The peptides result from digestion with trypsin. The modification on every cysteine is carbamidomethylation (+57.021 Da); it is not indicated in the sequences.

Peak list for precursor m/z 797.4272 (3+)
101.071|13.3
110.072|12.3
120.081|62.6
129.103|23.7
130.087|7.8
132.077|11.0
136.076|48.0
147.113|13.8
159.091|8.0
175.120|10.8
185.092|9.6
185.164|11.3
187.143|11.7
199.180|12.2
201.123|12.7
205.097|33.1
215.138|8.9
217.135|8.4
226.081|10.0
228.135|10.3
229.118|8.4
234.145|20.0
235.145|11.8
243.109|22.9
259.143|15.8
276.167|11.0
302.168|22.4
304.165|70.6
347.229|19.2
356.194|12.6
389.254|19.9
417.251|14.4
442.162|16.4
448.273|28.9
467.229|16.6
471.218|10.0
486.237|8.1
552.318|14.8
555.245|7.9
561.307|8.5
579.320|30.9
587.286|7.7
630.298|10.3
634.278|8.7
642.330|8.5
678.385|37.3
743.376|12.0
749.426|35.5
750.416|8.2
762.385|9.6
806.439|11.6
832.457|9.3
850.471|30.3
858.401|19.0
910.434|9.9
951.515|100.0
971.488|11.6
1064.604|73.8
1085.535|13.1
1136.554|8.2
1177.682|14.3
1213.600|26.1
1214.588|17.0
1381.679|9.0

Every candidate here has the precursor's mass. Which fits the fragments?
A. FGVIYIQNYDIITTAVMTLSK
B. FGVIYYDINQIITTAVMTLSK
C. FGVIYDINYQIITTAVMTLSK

The answer is B. For the b and y ions, the match counts are 15 for A, 19 for B and 16 for C.

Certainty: secure
Annotated peaks:
147.113 → y1
234.145 → y2
347.229 → y3
448.273 → y4
579.320 → y5
678.385 → y6
749.426 → y7
850.471 → y8
951.515 → y9
1064.604 → y10
1177.682 → y11
205.097 → b2
304.165 → b3
417.251 → b4
743.376 → b6
858.401 → b7
971.488 → b8
1085.535 → b9
1213.600 → b10
129.103 → y1-18
130.087 → y1-17
561.307 → y5-18
832.457 → y8-18
276.167 → a3
389.254 → a4
187.143 → int. IT-28
201.123 → int. LS
215.138 → int. IT
228.135 → int. IN
229.118 → int. DI
243.109 → int. NQ
302.168 → int. TLS
356.194 → int. INQ
442.162 → int. YYD
471.218 → int. DINQ
555.245 → int. IYYD
101.071 → imm Q
120.081 → imm F
136.076 → imm Y